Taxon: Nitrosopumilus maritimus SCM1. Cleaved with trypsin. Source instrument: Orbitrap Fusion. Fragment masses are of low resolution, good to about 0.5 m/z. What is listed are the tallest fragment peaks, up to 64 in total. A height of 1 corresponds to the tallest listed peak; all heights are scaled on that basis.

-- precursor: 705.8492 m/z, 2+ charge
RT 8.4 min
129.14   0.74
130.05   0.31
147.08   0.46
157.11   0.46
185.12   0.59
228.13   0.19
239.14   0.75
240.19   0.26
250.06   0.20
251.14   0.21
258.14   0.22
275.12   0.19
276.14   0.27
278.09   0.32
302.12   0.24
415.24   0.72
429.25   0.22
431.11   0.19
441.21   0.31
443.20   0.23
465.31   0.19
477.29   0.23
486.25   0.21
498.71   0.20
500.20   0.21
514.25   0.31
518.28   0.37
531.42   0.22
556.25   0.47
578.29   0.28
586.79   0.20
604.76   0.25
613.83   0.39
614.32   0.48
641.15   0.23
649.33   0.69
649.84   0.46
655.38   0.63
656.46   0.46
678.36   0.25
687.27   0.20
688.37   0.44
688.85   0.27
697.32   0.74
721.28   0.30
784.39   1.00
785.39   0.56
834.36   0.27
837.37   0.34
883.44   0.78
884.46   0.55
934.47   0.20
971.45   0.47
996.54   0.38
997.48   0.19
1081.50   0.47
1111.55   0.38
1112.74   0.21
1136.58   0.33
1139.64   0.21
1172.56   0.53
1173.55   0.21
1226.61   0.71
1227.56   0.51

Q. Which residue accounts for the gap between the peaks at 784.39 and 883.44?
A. A difference of 99.05 is observed; it matches valine (V), residue mass 99.07.

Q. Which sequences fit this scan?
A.
#1 IADDLVEHNQEK (99%)

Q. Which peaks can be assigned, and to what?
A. 147.08 -> y1, 276.14 -> y2, 518.28 -> y4, 655.38 -> y5, 784.39 -> y6, 883.44 -> y7, 996.54 -> y8, 498.71 -> y8++, 1111.55 -> y9, 556.25 -> y9++, 1226.61 -> y10, 613.83 -> y10++, 649.33 -> y11++, 185.12 -> b2, 415.24 -> b4, 129.14 -> y1-H2O, 258.14 -> y2-H2O, 604.76 -> y10-H2O++, 157.11 -> a2, 500.20 -> a5 or y4-H2O, 785.39 -> y6 isotope, 884.46 -> y7 isotope, 997.48 -> y8 isotope, 1112.74 -> y9 isotope, 1227.56 -> y10 isotope

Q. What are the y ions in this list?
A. y1, y2, y4, y5, y6, y7, y8, y9, y10 and y11.

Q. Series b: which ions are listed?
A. b2 and b4.

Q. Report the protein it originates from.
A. Uncharacterized protein (Nmar_0528, A9A211), residues 71 to 82.